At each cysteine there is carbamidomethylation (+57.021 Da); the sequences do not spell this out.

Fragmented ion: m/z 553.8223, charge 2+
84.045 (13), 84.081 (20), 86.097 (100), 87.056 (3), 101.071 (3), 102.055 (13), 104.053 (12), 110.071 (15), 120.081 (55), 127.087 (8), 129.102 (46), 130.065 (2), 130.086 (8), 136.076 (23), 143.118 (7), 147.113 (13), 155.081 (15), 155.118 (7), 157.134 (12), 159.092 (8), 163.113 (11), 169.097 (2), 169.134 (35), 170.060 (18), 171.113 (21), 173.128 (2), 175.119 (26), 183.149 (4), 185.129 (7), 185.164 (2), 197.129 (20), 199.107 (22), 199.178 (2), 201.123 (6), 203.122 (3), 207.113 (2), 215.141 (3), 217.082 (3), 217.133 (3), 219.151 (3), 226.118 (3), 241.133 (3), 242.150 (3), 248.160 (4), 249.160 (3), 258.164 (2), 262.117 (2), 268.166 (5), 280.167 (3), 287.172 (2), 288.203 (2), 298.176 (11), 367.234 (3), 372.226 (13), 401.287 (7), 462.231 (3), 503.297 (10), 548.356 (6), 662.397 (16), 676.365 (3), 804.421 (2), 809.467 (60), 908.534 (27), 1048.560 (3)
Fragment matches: 175.119 is y1; 288.203 is y2; 401.287 is y3; 548.356 is y4; 662.397 is y5; 809.467 is y6; 908.534 is y7; 503.297 is y8²⁺; 199.107 is b2; 298.176 is b3; 280.167 is b3-H2O; 171.113 is a2; 169.134 is int(PV-CO); 197.129 is int(PV); 262.117 is int(FN); 86.097 is immonium L/I; 87.056 is immonium N; 120.081 is immonium F
Best candidate: TPVFNFILR
Match probability: 0.99
Modifications: none
Elemental formula: C54H83N13O12
Theoretical neutral mass: 1105.6284 Da
Bonds covered: 8 of 8
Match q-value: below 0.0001
Protein's organism: Myxococcus xanthus
Neutral mass: 1105.630 Da

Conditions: This one is from Myxococcus xanthus DK 1622. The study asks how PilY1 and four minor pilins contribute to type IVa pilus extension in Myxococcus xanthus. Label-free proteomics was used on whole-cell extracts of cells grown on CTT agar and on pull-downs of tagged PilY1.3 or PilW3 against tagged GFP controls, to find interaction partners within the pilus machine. The sample: strain: DK1622 derivative. The protein sample was treated with trypsin for digestion. The instrument used was Q Exactive.